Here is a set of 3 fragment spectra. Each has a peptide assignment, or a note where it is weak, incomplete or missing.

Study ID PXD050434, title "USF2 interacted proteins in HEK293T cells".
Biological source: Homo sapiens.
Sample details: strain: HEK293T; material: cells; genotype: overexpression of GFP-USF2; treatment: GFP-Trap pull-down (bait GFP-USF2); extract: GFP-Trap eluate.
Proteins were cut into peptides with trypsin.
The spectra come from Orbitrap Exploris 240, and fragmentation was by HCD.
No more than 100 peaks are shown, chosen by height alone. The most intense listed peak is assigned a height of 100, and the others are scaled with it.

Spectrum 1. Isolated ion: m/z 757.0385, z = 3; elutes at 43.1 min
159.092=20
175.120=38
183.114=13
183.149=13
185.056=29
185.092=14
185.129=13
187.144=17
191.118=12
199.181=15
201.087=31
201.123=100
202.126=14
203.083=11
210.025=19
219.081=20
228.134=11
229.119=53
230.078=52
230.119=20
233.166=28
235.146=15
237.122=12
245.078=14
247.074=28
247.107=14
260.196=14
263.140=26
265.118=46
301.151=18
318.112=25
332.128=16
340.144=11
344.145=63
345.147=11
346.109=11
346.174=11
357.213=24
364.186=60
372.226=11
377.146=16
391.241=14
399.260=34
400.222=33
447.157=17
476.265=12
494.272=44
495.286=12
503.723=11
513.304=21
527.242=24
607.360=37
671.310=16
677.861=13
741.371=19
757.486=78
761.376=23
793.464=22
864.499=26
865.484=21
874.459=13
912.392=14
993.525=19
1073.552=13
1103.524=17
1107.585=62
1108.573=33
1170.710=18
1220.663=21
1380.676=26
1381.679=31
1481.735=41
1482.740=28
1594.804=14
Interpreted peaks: 260.196 y2 +LK | 357.213 y3 +N[-17.0265] | 494.272 y4 +H | 607.360 y5 +L | 793.464 y7 +SV | 864.499 y8 +A | 993.525 y9 +E | 1107.585 y10 +N | 1220.663 y11 +L | 1380.676 y12 +C[+57.0215] | 1481.735 y13 +T | 741.371 y13²⁺ | 1594.804 y14 +L | 229.119 b2 +VE | 344.145 b3 +D | 476.265 y4-H2O | 201.123 a2 | 318.112 internal DMA | 332.128 internal MAE | 447.157 internal EDMA | 202.126 a2 isotope | 345.147 b3 isotope | 1381.679 y12 isotope | 1482.740 y13 isotope
Proposed peptide: VEDMAELTC[+57.0215]LNEASVLHN[-17.0265]LK (confidence 75%)

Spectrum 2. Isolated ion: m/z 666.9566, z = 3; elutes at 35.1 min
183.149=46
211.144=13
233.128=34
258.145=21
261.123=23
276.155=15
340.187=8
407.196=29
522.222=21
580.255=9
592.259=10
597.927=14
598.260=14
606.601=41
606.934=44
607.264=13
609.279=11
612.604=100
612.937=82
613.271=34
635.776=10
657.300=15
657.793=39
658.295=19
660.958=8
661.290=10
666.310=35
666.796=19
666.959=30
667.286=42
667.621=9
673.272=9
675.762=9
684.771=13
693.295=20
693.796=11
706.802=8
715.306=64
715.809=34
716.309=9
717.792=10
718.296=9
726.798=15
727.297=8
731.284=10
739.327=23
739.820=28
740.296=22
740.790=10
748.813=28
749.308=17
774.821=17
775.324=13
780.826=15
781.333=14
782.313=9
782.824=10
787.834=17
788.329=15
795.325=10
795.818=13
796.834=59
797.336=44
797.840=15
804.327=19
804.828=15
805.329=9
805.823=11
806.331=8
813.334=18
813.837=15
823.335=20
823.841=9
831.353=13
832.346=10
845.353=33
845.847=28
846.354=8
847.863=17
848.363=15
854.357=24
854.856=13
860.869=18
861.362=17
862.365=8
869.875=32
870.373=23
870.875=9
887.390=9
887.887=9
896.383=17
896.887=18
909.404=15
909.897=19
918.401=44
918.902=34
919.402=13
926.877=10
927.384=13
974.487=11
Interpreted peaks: no assignments
Proposed peptide: unknown

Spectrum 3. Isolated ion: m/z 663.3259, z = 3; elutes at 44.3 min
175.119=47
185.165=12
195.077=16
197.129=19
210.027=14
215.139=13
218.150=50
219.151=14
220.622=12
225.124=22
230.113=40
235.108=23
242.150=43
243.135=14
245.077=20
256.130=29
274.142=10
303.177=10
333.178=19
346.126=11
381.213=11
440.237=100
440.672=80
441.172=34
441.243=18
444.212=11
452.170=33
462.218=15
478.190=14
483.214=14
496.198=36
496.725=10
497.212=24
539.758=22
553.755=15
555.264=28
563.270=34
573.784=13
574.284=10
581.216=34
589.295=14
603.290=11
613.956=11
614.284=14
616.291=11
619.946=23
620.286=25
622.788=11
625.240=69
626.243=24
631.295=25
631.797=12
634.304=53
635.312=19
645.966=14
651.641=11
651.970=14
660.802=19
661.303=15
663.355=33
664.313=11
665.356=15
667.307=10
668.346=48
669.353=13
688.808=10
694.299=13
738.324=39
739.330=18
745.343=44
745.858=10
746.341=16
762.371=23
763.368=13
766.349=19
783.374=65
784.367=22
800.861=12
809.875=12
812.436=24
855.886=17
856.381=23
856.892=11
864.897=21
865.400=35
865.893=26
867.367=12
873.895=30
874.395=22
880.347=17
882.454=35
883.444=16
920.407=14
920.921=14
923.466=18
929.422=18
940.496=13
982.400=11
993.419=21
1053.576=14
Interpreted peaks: 175.119 y1 +R | 303.177 y2 +Q | 440.237 y3 +H | 220.622 y3²⁺ | 555.264 y4 +D | 668.346 y5 +L | 783.374 y6 +D | 882.454 y7 +V | 631.295 y10²⁺ +D[+37.9559]LL | 688.808 y11²⁺ +D | 745.343 y12²⁺ +L | 809.875 y13²⁺ +E | 873.895 y14²⁺ +Q | 242.150 b2 +LQ | 880.347 b7 | 993.419 b8 +L | 766.349 y6-NH3 | 865.400 y7-NH3 | 622.788 y10-NH3²⁺ | 800.861 y13-H2O²⁺ | 864.897 y14-H2O²⁺ | 929.422 y15-NH3²⁺ | 225.124 b2-NH3 | 441.243 y3 isotope | 631.797 y10²⁺ isotope | 669.353 y5 isotope | 874.395 y14²⁺ isotope
Proposed peptide: LQQELDDLLVDLDHQR, carrying a potassium ion in place of a proton (+37.956 Da) at an undetermined site (confidence 90%)
Source protein: Myosin-9 (MYH9, P35579); Protein positions: 1418-1433